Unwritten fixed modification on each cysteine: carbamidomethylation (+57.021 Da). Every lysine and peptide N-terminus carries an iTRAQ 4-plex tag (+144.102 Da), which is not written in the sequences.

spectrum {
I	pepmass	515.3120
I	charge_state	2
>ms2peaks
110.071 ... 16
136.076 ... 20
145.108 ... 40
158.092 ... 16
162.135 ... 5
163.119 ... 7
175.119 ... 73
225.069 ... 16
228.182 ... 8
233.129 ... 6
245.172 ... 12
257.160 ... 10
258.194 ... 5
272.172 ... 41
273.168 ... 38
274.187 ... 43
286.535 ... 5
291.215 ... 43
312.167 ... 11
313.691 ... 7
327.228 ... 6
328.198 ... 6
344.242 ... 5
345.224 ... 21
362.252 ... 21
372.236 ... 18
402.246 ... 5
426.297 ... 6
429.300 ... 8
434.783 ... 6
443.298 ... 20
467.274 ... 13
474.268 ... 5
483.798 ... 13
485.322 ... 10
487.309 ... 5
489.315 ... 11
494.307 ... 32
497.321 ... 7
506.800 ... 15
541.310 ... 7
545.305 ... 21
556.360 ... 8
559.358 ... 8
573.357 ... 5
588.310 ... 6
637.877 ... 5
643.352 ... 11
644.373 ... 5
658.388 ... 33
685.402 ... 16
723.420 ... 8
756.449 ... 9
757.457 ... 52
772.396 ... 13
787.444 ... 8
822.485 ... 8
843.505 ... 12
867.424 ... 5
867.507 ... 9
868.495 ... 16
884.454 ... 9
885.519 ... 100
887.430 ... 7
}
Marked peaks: y1 +R (175.119), y2 +V (274.187), y3 +A (345.224), y4 +E (474.268), y5 +A (545.305), y6 +I (658.388), y7 +V (757.457), b1 +Q (273.168), b2 +V (372.236), b3 +I (485.322), b4 +A (556.360), b5 +E (685.402), y1-NH3 (158.092), y2-NH3 (257.160), y3-NH3 (328.198), a1 (245.172), a2 (344.242), p-NH3²⁺ (506.800), whole tag (145.108)
Best candidate: QVIAEAVR
Confidence: almost certain, 99%
Theoretical neutral mass: 1028.6100 Da
Mass error: -0.6 ppm
Explained intensity: 43%
Bond coverage: 7 of 7
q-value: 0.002
Protein: T-complex protein 1 subunit eta (Cct7, P80313)
Species: Mus musculus
Neutral mass: 1028.609 Da
Peptide ends: one end was not made by the enzyme

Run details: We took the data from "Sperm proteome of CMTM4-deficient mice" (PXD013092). The sample derives from Mus musculus. Cmtm4 knockout mice made by CRISPR-Cas9 show male infertility. Sperm proteins from pooled knockout and wild-type mice were compared by iTRAQ-labelled quantitative proteomics. The sample: material: sperm; itraq mix: Cmtm4 knockout and wild type. Digestion of the proteins employed trypsin. Recorded on Q Exactive.